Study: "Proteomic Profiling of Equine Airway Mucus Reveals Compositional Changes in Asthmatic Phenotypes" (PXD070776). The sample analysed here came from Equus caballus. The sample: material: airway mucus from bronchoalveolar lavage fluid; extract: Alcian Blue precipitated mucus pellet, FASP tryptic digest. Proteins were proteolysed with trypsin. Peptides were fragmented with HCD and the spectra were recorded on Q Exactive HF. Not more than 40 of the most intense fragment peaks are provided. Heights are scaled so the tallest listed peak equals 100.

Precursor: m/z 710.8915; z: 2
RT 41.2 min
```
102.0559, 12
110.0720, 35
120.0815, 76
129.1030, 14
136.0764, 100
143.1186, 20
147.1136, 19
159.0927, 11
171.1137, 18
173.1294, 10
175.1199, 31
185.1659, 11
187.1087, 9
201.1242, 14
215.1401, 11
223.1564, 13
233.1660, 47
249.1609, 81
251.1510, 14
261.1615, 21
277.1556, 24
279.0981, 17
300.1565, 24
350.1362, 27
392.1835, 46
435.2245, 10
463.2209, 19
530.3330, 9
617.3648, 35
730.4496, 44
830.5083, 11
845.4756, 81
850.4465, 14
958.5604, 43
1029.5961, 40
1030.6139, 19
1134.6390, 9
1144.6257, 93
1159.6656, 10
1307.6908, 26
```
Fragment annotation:
y1: 175.12
y4: 530.33
y5: 617.36
y6: 730.45
y7: 845.48
y8: 958.56
y9: 1029.60
y10: 1144.63
y11: 1307.69
b2: 277.16
b3: 392.18
b4: 463.22
a2: 249.16
a4: 435.22
internal IS-CO: 173.13
internal IS: 201.12
internal YD: 279.10
internal DAL: 300.16
internal YDA: 350.14
imm(E): 102.06
imm(Y): 136.08
Likeliest peptide: IYDALDISLIER
ID confidence: confident, 99%
Mods: none; Theoretical neutral mass: 1419.7609 Da; Error: +5.3 ppm; Intensity explained: 67%